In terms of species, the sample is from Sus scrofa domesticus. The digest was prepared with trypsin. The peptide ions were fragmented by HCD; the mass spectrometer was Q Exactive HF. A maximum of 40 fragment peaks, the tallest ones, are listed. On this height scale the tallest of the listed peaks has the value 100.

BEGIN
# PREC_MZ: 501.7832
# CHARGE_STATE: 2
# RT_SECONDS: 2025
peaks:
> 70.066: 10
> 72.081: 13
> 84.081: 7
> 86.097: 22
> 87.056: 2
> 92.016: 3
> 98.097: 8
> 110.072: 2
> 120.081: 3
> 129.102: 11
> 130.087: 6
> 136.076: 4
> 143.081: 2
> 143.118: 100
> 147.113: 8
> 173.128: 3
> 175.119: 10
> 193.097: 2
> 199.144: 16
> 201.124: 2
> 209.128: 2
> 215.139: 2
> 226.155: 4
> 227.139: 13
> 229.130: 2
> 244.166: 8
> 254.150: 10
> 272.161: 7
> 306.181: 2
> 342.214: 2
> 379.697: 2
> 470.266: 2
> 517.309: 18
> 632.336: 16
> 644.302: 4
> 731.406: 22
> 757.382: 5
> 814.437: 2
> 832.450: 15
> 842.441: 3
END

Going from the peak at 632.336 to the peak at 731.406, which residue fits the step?
Observed 99.070, residue mass 99.068, matched to valine (V).

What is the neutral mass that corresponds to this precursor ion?
1001.552 Da, from (m/z − 1.00728) × 2.

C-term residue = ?
R (arginine).

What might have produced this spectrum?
{"[Carbamidomethyl]-LTVDSAIAR": 0.85}

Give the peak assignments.
mz,ion
72.081,imm V
86.097,imm L/I
143.118,a1
173.128,internal-TV-CO
175.119,y1
201.124,internal-TV
229.130,y2-NH3
244.166,a2
254.150,b2-H2O
272.161,b2
342.214,y3-NH3
517.309,y5
632.336,y6
731.406,y7
814.437,y8-H2O
832.450,y8

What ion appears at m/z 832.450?
m/z 832.450 is labelled y8, which refers to the last 8 residues (TVDSAIAR), charge 1+.

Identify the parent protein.
Desmoplakin (A0A480EUM4), residues 2076 to 2084; the same sequence is also encoded elsewhere (other genes: 7).